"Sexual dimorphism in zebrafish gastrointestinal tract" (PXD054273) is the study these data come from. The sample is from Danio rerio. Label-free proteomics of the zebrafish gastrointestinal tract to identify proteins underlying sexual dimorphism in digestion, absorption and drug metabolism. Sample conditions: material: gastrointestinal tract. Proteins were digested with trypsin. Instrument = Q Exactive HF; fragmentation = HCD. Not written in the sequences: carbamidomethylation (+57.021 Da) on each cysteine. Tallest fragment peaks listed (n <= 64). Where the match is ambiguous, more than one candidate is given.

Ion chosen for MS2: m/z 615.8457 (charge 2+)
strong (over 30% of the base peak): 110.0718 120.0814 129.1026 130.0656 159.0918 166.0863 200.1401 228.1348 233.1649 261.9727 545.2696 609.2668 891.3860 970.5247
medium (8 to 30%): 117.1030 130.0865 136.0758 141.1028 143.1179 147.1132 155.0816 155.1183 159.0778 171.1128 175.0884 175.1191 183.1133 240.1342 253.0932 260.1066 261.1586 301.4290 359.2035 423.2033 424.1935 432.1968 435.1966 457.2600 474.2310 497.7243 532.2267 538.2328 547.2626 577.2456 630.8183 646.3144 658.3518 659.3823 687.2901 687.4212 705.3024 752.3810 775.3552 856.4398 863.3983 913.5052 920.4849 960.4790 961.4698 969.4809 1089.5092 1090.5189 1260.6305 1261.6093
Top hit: LFGPENTALIR (0.55) / other (0.45)
Measured neutral mass: 1229.677 Da
Identified fragments:
120.0814 → immonium F
175.1191 → y1
233.1649 → a2
261.1586 → b2
457.2600 → y8(2+)
687.4212 → y6
913.5052 → y8
970.5247 → y9